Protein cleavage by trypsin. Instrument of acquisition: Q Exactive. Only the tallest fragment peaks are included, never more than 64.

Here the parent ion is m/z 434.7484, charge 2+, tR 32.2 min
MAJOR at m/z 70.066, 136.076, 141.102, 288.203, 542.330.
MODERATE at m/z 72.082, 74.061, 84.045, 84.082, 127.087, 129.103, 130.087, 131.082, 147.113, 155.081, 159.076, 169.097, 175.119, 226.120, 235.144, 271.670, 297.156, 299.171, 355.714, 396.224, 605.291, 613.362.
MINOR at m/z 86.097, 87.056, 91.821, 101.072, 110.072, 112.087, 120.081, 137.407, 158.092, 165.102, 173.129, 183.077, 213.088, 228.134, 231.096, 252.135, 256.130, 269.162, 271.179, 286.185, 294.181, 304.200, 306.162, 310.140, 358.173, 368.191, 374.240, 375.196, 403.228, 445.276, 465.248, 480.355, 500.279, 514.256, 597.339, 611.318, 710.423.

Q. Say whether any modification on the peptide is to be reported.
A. No, none.

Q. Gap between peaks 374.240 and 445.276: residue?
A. Spacing 71.036 -> alanine (A), residue mass 71.037.

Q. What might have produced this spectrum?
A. SAPAPAGAVK (confidence 0.99)

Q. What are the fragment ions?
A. y1 at 147.113, y4 at 374.240, y5 at 445.276, y6 at 542.330, y6++ at 271.670, y7 at 613.362, y8 at 710.423, y8++ at 355.714, b2 at 159.076, b3 at 256.130, y1-H2O at 129.103, y1-NH3 at 130.087, a2 at 131.082, a3 at 228.134, PAG internal at 226.120, APAG internal at 297.156, AGAV internal at 299.171, PAGAV internal at 396.224, PAPAGA internal at 465.248, imm. P at 70.066, imm. V at 72.082, imm. K-NH3 at 84.082

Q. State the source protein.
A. Conserved transmembrane ATP-binding protein ABC transporter (MSMEI_1603, I7G4H0), residues 255 to 264 (shared; other genes: 1).

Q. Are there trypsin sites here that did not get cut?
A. Missed cleavages: none.

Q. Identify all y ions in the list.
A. y1, y4, y5, y6, y7 and y8.